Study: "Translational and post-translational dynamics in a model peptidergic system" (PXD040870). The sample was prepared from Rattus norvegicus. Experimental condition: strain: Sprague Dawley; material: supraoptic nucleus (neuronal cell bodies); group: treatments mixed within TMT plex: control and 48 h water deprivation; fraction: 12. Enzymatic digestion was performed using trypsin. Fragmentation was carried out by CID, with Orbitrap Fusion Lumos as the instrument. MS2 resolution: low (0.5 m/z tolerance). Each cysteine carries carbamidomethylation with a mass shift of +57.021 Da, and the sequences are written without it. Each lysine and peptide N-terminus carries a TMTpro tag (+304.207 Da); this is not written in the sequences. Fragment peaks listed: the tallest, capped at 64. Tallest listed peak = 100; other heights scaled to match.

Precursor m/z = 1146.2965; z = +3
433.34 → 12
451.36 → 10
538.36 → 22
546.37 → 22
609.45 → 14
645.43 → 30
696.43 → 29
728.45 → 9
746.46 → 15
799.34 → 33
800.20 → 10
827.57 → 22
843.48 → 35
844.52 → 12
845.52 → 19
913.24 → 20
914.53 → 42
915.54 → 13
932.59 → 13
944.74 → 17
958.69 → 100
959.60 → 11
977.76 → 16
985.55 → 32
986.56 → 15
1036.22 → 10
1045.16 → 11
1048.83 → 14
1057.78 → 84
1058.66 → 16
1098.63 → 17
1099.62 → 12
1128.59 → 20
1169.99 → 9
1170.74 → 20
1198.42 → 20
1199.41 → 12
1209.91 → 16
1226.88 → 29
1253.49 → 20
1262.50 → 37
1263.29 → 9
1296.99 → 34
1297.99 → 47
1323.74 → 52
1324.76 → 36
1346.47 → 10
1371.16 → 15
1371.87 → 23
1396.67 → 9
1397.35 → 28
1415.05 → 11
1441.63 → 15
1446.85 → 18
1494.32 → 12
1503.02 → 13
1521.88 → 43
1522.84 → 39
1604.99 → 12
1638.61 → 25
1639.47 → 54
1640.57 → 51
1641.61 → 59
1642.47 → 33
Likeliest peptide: GAIVTVSSGSCCKPTPQLAAFSASK (near certain)
PTMs: only the fixed ones
Chemical formula: C131[13C]21H253N33[15N]6O45S2
Theoretical neutral mass: 3435.8676 Da
Mass error: +0.0 ppm
Bonds covered: 17 of 24
Protein match: Inactive hydroxysteroid dehydrogenase-like protein 1 (Hsdl1, Q4V8B7)
Protein positions: 198-222
Assignments:
| m/z | ion |
|---|---|
| 433.34 | b2 or y1-H2O |
| 451.36 | y1 |
| 538.36 | y2 |
| 546.37 | b3 |
| 609.45 | y3 |
| 645.43 | b4 |
| 696.43 | y4 |
| 728.45 | b5-H2O |
| 746.46 | b5 |
| 827.57 | b6-H2O |
| 843.48 | y5 |
| 844.52 | y5+i |
| 845.52 | b6 |
| 914.53 | y6 |
| 915.54 | y6+i |
| 932.59 | b7 |
| 958.69 | b13^2 |
| 977.76 | y13^2 |
| 985.55 | y7 |
| 986.56 | y7+i |
| 1057.78 | y14^2 or b15^2 |
| 1098.63 | y8 |
| 1099.62 | y8+i |
| 1128.59 | y15-H2O^2 |
| 1169.99 | b17^2 |
| 1209.91 | y17^2 |
| 1226.88 | b18^2 |
| 1253.49 | y18^2 or b19-H2O^2 |
| 1262.50 | b19^2 |
| 1296.99 | y19^2 |
| 1297.99 | b20^2 |
| 1323.74 | y10 or b11 |
| 1346.47 | y20^2 |
| 1371.16 | b21^2 |
| 1396.67 | y21^2 |
| 1415.05 | b22^2 |
| 1503.02 | y23^2 |
| 1521.88 | y12 |
| 1522.84 | y12+i |